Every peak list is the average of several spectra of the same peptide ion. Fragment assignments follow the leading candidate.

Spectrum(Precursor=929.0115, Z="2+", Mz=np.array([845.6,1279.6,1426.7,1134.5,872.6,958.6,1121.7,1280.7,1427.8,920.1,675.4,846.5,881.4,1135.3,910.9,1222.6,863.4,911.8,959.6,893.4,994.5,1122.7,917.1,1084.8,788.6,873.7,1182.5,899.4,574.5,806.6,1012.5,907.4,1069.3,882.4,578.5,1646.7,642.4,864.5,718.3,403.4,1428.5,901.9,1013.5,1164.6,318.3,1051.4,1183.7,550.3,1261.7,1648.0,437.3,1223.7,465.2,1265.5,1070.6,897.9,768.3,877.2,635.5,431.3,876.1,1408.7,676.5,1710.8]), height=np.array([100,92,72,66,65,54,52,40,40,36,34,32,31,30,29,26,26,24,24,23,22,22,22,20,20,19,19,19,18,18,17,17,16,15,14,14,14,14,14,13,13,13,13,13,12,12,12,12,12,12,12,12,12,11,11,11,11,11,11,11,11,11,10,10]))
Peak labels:
- y5, 574.5
- y6 +T, 675.4
- y7 +L, 788.6
- y8 +G, 845.6
- y9 +L, 958.6
- y10 +Y, 1121.7
- y11 +T, 1222.6
- y12 +G, 1279.6
- y13 +F, 1426.7
- y15 +GY, 1646.7
- y16(2+) +P, 872.6
- b4, 431.3
- b5 +F, 578.5
- b6 +G, 635.5
- b8 +TY, 899.4
- b9 +L, 1012.5
- b11 +GL, 1182.5
- b16, 1710.8
- y12-H2O, 1261.7
- y13-H2O, 1408.7
- b7-H2O, 718.3
- b8-H2O, 881.4
- b9-H2O, 994.5
- b10-H2O, 1051.4
- b11-H2O, 1164.6
- a5, 550.3
- parent-H2O(2+), 920.1
- y6+i, 676.5
- y8+i, 846.5
- b8-H2O+i, 882.4
- y9+i, 959.6
- b9+i, 1013.5
- y10+i, 1122.7
- b11+i, 1183.7
- y11+i, 1223.7
- y12+i, 1280.7
- y13+i, 1427.8
Sequences that fit:
- LPGYFGTYLGLTSQIVK	99%
Modifications: none | Backbone bonds with an ion: 12 of 16 | Taxon: Schizosaccharomyces pombe | Residues the ladder does not order: G3-Y4, S13-V16

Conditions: Sample origin: Schizosaccharomyces pombe. Fragmentation technique: CID. Fragment tolerance: 0.5 m/z.